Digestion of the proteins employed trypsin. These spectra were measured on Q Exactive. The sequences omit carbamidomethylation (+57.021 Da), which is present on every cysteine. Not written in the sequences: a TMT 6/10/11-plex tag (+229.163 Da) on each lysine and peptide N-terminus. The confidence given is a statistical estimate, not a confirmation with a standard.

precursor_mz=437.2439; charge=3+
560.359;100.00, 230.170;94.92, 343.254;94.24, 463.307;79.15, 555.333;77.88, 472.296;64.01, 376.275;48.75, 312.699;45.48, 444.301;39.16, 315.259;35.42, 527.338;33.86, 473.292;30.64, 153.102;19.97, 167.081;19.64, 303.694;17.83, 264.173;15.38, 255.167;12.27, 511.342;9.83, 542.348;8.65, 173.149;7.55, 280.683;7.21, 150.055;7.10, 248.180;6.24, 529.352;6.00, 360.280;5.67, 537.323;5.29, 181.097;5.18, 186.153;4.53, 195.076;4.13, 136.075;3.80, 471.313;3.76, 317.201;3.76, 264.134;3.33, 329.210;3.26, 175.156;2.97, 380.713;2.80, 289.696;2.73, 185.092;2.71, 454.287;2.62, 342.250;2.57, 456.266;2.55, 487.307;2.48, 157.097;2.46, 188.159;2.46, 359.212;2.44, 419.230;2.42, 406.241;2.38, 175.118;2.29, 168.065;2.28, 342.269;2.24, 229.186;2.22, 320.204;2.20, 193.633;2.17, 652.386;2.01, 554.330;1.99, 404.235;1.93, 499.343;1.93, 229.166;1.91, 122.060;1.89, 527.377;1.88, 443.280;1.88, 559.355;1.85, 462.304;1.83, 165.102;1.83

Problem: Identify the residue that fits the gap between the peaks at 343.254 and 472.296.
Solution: A difference of 129.042 is observed; it matches glutamate (E), residue mass 129.043.

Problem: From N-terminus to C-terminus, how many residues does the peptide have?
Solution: 7 residues in total.

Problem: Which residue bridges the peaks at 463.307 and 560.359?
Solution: Measured gap 97.052 versus residue mass 97.053: a match to proline (P).

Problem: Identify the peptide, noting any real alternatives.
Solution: LET(+79.97)PPSK (99%)

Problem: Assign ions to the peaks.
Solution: PS-CO internal (157.097), PS-H2O internal (167.081), PS internal (185.092), cleaved tag (230.170), y3^2+ (280.683), a1 (315.259), y4-H2O^2+ (320.204), y4^2+ (329.210), b1 (343.254), y1 (376.275), a2 (444.301), b2-H2O (454.287), y2 (463.307), b2 (472.296), y3-H2O (542.348), b3-H3PO4 (555.333), y3 (560.359), b4-H3PO4 (652.386)

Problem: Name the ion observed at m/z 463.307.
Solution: At m/z 463.307: y2, corresponding to the last 2 residues (SK), charge 1+.

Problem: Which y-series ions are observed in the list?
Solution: y1, y2, y3 and y4.